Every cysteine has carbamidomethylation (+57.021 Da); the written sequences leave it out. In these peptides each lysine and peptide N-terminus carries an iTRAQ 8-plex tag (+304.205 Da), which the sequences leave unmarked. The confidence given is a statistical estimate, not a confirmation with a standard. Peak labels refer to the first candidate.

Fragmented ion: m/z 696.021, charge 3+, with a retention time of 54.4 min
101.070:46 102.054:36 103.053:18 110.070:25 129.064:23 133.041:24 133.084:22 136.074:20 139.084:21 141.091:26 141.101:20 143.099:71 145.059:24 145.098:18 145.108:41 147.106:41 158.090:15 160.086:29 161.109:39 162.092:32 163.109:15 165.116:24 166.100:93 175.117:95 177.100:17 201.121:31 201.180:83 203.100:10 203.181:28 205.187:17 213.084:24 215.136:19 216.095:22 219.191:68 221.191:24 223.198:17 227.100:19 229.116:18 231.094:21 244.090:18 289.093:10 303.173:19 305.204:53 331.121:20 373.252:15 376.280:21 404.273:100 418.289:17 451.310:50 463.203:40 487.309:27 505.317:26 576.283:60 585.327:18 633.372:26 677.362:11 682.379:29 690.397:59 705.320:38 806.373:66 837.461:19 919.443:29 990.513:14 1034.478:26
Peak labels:
Q immonium 101.070
E immonium 102.054
C(cam) immonium 133.041
y1-17 158.090
y1 175.117
internal SGA 216.095
internal GAD 244.090
y2 303.173
internal SGAD 331.121
a1 376.280
b1 404.273
y3 463.203
b2-18 487.309
b2 505.317
y4 576.283
b3 633.372
b4 690.397
y5 705.320
y6 806.373
b5 837.461
y7 919.443
y8 1034.478
Plausible peptides:
* VTQGFSGADLTEICQR [high]
PTMs: only the fixed ones
Theoretical neutral mass: 2085.0468 Da
Backbone bonds with an ion: 13 of 15
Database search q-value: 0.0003
Precursor neutral mass: 2085.041 Da
Order taken from the database: S6-A8

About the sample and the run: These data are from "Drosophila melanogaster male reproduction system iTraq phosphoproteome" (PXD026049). Sample from Drosophila melanogaster. The protease here was trypsin. Instrument: Q Exactive HF, HCD.